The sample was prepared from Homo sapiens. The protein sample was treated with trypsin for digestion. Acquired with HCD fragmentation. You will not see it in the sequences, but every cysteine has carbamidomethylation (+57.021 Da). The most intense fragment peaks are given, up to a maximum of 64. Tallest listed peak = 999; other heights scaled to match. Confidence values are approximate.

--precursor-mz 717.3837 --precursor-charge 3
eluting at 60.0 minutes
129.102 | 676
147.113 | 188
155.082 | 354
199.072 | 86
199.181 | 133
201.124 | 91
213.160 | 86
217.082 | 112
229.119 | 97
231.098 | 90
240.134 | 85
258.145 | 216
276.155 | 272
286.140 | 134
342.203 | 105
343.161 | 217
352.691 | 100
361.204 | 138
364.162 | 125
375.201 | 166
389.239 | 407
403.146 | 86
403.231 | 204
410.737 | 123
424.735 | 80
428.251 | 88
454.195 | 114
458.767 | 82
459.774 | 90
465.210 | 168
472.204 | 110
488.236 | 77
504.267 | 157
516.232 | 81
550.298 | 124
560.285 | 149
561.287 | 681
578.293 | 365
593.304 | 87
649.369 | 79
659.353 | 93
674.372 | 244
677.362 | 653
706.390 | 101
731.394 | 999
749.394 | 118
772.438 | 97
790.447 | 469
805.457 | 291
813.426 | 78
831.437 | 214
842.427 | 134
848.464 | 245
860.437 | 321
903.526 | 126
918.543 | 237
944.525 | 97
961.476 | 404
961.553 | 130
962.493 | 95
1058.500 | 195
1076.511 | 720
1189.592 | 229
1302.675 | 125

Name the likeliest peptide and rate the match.
(+43.01)-KPEHTLVLLDTEGLGDIEK, 0.99

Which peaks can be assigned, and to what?
731.394,y7
1076.511,y10
561.287,y5
129.102,y1-H2O
677.362,int. PEHTLV
389.239,y3
961.476,y9
578.293,int. PEHTL
860.437,y8
276.155,y2
848.464,b7
674.372,y6
1189.592,y11
343.161,int. GLGD
258.145,y2-H2O
831.437,b7-NH3
1058.500,y10-H2O
147.113,y1
465.210,int. PEHT
375.201,b6++
504.267,y4
842.427,y8-H2O
286.140,int. LGD
961.553,b8
364.162,int. PEH
1302.675,y12
749.394,b6
217.082,int. DT
342.203,int. LLD
944.525,b8-NH3
229.119,int. LD
201.124,int. LD-CO
231.098,int. TE
403.146,int. DTEG
199.072,int. DT-H2O
213.160,int. LV
424.735,b7++

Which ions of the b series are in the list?
b6, b7 and b8.

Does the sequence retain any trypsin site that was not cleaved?
The peptide contains none.

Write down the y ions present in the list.
y1, y2, y3, y4, y5, y6, y7, y8, y9, y10, y11 and y12.

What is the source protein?
Guanylate-binding protein 2 (GBP2, P32456), residues 88 to 106.